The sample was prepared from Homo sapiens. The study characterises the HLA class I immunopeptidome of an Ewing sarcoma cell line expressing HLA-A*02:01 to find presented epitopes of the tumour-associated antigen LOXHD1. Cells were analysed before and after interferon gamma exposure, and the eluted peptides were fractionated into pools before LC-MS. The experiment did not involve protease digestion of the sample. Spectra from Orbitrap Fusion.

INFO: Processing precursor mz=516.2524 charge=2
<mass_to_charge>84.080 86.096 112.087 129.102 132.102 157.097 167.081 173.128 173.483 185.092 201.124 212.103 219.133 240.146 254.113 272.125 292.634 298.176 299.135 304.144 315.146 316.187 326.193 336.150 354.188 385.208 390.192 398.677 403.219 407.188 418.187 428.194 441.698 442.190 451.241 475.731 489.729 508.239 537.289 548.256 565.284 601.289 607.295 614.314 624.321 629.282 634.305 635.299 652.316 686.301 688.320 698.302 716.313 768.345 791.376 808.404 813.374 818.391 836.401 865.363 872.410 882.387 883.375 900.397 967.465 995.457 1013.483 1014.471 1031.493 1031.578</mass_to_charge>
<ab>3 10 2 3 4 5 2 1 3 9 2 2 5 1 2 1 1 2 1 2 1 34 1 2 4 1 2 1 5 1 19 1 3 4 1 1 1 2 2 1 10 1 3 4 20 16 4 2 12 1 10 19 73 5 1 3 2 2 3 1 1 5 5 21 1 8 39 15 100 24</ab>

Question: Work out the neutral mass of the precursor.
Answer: 1030.490 Da; that is (m/z − 1.00728) times 2.

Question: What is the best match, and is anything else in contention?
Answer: RM[Oxidation]NPNSPSI (confident, 99%)

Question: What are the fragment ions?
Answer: 86.096: imm. L/I, 112.087: imm. R-17, 132.102: y1, 157.097: int. SP-28, 167.081: int. SP-18, 185.092: int. SP, 201.124: y2-18, 212.103: int. NP, 219.133: y2, 240.146: b2-64, 254.113: int. SPS-18, 272.125: int. SPS, 298.176: y3-18, 299.135: int. PNS, 304.144: b2, 315.146: b5^2+, 316.187: y3, 354.188: b3-64, 385.208: y4-18, 390.192: a3, 398.677: b7-17^2+, 403.219: y4, 407.188: b7^2+, 418.187: b3, 441.698: b8-18^2+, 442.190: b8-17^2+, 451.241: b4-64, 565.284: b5-64, 601.289: a5, 614.314: y6, 629.282: b5, 652.316: b6-64, 688.320: a6, 698.302: b6-18, 716.313: b6, 813.374: b7, 836.401: b8-64, 872.410: a8, 882.387: b8-18, 883.375: b8-17, 900.397: b8, 1031.493: prec

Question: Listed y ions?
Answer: y1, y2, y3, y4 and y6.

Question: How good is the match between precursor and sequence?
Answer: The theoretical value, m/z 516.2506, yields a relative error of +3.6 ppm.

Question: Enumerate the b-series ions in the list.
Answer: b2, b3, b5, b6, b7 and b8.